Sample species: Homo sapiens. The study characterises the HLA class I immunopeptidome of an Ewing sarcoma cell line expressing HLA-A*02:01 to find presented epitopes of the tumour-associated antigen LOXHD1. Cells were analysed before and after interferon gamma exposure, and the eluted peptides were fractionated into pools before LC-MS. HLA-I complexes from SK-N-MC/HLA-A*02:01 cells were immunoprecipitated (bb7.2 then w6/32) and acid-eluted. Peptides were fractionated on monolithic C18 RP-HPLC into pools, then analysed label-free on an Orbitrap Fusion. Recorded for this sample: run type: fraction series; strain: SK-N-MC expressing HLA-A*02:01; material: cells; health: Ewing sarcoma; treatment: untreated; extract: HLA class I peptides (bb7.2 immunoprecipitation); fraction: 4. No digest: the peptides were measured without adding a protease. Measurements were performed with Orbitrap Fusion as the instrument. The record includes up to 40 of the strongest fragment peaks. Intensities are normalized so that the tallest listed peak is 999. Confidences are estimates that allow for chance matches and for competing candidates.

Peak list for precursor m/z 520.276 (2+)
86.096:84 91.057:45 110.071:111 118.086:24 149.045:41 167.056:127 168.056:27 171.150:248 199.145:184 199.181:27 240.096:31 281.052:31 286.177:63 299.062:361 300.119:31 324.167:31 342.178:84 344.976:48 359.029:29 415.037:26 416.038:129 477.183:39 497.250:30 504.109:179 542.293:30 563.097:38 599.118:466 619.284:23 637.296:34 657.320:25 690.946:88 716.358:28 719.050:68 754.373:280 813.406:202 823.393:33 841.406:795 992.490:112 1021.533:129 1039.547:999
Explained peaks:
mz,ion
118.09,y1
342.18,y3
542.29,y5
657.32,y6
754.37,y7
841.41,y8
199.15,b2
286.18,b3
324.17,y3-18
823.39,y8-18
171.15,a2
1039.55,precursor
300.12,internal SPD
637.30,internal PDSIHS
86.10,Imm-L/I
110.07,Imm-H
Rank 1: VVSPDSIHSV - 99%
Mods: none | Monoisotopic mass: 1038.5346 Da | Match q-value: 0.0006 | Protein: Transmembrane protein 43 (TMEM43, Q9BTV4) | Order taken from the database: S6-I7, H8-S9